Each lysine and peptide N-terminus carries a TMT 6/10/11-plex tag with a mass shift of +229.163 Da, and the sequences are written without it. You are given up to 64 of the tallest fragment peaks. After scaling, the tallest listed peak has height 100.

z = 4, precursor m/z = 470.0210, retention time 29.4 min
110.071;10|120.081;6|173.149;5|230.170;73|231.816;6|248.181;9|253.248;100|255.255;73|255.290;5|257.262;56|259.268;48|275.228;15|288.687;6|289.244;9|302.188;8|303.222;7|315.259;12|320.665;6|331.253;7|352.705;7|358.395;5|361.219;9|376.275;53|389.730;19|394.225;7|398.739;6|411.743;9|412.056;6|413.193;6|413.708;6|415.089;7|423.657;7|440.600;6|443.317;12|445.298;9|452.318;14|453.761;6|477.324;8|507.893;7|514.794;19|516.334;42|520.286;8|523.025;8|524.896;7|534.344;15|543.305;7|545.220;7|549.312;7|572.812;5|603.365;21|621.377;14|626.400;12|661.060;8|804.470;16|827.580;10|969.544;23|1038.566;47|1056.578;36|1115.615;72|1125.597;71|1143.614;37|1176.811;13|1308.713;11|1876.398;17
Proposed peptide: TRPHTFSSISGTK
Reliability: 0.99
Also possible: -
Chemical formula: C77[13C]8H139N21[15N]2O24 | Calculated monoisotopic mass: 1876.0572 Da | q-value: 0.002 | Neutral mass: 1876.055 Da
Fragment assignments: [(376.275, "y1 +K"), (477.324, "y2 +T"), (534.344, "y3 +G"), (621.377, "y4 +S"), (361.219, "b4²⁺"), (411.743, "b5²⁺ +T"), (969.544, "b6 +F"), (1056.578, "b7 +S"), (1143.614, "b8 +S"), (516.334, "y3-H2O"), (603.365, "y4-H2O"), (302.188, "y4-H2O²⁺"), (352.705, "b4-NH3²⁺"), (804.470, "b5-H2O"), (1038.566, "b7-H2O"), (1125.597, "b8-H2O"), (303.222, "a1"), (1115.615, "a8"), (110.071, "H immonium"), (120.081, "F immonium"), (230.170, "tag ion")]

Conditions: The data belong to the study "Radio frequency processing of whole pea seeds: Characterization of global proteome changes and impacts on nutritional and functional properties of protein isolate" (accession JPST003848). The sample was taken from Lathyrus oleraceus subsp. oleraceus. Sample conditions: material: seed protein isolate. The sample was digested using trypsin. Instrument = Q Exactive.